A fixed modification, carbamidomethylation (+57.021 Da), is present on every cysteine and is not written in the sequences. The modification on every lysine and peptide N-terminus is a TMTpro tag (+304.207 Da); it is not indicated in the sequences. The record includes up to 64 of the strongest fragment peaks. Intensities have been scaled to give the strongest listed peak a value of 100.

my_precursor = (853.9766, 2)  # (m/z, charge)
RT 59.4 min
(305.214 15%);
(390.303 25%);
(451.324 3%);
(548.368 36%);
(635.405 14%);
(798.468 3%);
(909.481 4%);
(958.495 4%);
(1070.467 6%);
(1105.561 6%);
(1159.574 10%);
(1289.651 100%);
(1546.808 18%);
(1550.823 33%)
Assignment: IPSFCYSPK (0.99)
Modifications: only the fixed ones
Formula: C67[13C]14H125N13[15N]4O20S
Calculated mass: 1705.9359 Da
Precursor error: +1.6 ppm
Explained intensity: 79%
Cleavages seen: 7 of 8
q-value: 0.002
Taxon: Homo sapiens
Precursor neutral mass: 1705.939 Da
Stretches of unproven order: P2-S3
Peak assignments: y1 = 451.324 | y2 = 548.368 | y3 = 635.405 | y4 = 798.468 | y5 = 958.495 | y6 = 1105.561 | y8 = 1289.651 | b5 = 909.481 | b7 = 1159.574 | a1 = 390.303 | tag ion = 305.214

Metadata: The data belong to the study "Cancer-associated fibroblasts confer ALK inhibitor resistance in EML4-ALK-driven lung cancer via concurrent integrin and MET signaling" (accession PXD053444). Organism of origin: Homo sapiens. Experimental condition: run type: fraction series; extract: whole proteome (no phospho-enrichment); tmt channels: vehicle (DMSO) or ALK inhibitor (AL1), monoculture or coculture with fibroblasts, 4 replicates each; fraction: 02. Digestion enzyme: trypsin. MS/MS acquired on Q Exactive.